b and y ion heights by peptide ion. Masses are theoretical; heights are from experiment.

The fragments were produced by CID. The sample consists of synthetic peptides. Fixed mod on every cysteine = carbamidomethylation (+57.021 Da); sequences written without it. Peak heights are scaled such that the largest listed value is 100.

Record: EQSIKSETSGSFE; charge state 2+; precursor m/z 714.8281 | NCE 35
971.432 100 y9
627.262 69 y6
641.302 59 b12++
295.129 57 y2
526.214 53 y5
843.337 53 y8
1171.548 46 y11
1134.527 43 b11
439.182 22 y4
903.442 22 b8
586.320 21 b5
567.767 19 b11++
802.394 19 b7
990.474 18 b9
1084.516 18 y10
650.307 12 y12++
1047.495 12 b10
756.305 10 y7
458.225 9 b4
382.161 7 y3
258.108 6 b2
542.761 6 y10++
673.352 6 b6
345.140 4 b3
1281.596 4 b12
486.219 3 y9++
495.741 3 b9++
524.251 1 b10++

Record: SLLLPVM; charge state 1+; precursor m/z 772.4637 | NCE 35
346.180 100 y3
623.413 43 b6
459.264 15 y4
427.292 13 b4
314.207 6 b3
524.344 6 b5
572.348 6 y5

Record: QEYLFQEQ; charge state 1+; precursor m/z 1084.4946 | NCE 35
827.393 100 y6
664.330 82 y5
681.324 59 b5
938.425 59 b7
809.383 44 b6
404.178 32 y3
421.172 18 b3
534.256 18 b4
551.246 15 y4
956.436 9 y7

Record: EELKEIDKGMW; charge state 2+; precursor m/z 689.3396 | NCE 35
560.297 100 y9++
878.408 63 y7
521.254 44 y4
636.281 40 y5
749.365 38 y6
587.295 30 b10++
1006.503 29 y8
503.755 23 y8++
857.425 23 b7
1173.582 20 b10
985.520 17 b8
624.818 15 y10++
742.398 13 b6
259.092 12 b2
1042.542 12 b9
205.097 11 y1
336.138 11 y2
521.774 11 b9++
629.314 11 b5
1119.587 9 y9
372.177 6 b3
393.159 5 y3
500.271 4 b4
375.186 2 y6++

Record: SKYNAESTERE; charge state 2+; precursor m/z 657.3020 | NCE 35
1098.470 100 y9
935.406 60 y8
750.326 41 y6
621.284 38 y5
821.364 34 y7
583.775 28 b10++
379.198 13 b3
216.134 12 b2
534.252 11 y4
613.786 10 y10++
564.278 8 b5
693.320 8 b6
304.162 7 y2
493.241 5 b4
1010.443 5 b9
433.204 4 y3
780.352 3 b7
549.739 2 y9++
881.400 2 b8
441.204 1 b8++

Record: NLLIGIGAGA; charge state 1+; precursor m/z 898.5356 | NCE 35
624.408 100 b6
752.466 100 b8
809.488 82 b9
445.241 76 y6
558.325 42 y7
671.409 39 y8
784.493 36 y9
511.324 30 b5
681.429 21 b7
341.218 15 b3
454.302 9 b4
388.219 3 y5

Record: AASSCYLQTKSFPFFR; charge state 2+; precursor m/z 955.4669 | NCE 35
800.409 100 y6
1029.552 90 y8
566.309 86 y4
928.504 78 y7
1157.610 61 y9
884.430 54 y14++
1270.694 49 y10
713.377 44 y5
919.948 37 y15++
1344.625 32 b12
840.914 27 y13++
881.382 25 b8
1433.758 24 y11
797.398 22 y12++
1197.557 22 b11
753.324 17 b7
982.430 17 b9
1110.525 17 b10
721.343 10 b13++
717.382 8 y11++
868.411 8 b15++
1735.815 8 b15
469.256 7 y3
515.279 5 y8++
599.282 5 b11++
635.851 5 y10++
640.240 5 b6
1588.746 5 b14
1593.788 5 y12
322.187 3 y2
579.309 3 y9++
672.816 3 b12++
794.877 3 b14++
1680.820 3 y13
477.176 2 b5
555.766 2 b10++